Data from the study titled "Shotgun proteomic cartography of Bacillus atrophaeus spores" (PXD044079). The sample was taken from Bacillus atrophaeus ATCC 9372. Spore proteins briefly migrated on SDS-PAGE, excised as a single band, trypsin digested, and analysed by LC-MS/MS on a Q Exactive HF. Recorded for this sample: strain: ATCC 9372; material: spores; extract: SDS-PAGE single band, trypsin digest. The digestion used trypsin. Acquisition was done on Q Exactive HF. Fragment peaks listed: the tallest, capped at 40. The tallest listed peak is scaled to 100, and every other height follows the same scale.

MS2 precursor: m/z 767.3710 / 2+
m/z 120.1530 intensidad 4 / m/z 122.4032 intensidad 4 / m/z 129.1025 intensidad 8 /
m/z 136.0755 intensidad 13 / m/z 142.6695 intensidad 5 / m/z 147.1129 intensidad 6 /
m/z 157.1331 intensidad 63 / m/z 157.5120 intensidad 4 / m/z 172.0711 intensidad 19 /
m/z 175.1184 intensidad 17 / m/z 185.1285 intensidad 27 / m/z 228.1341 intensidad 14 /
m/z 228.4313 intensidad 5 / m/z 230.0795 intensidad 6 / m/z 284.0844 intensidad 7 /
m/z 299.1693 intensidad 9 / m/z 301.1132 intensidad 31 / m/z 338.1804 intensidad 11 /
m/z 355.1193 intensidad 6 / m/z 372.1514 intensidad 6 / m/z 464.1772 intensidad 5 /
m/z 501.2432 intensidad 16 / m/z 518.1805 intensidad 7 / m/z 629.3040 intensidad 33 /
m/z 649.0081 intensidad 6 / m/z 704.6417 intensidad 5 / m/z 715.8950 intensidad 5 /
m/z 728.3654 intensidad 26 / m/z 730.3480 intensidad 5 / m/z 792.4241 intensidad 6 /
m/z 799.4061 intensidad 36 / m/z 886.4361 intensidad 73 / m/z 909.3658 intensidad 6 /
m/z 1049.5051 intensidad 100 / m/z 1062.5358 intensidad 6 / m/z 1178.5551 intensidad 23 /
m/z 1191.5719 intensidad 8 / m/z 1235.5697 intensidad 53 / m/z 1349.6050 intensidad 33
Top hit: AINGEYSAVQYYR (secure)
PTMs: none
Monoisotopic mass: 1532.7260 Da
Cleavages seen: 11 of 12
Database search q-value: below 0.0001
Protein: Electron carrier protein (BATR1942_02915, A0ABN3Z7X8)
Protein positions: 25-37
Precursor neutral mass: 1532.727 Da
Peak identities:
136.0755 → immonium Y
157.1331 → a2
172.0711 → int. NG
175.1184 → y1
185.1285 → b2
228.1341 → int. IN
299.1693 → b3
301.1132 → int. NGE
338.1804 → y2
464.1772 → int. NGEY
501.2432 → y3
629.3040 → y4
728.3654 → y5
799.4061 → y6
886.4361 → y7
1049.5051 → y8
1178.5551 → y9
1235.5697 → y10
1349.6050 → y11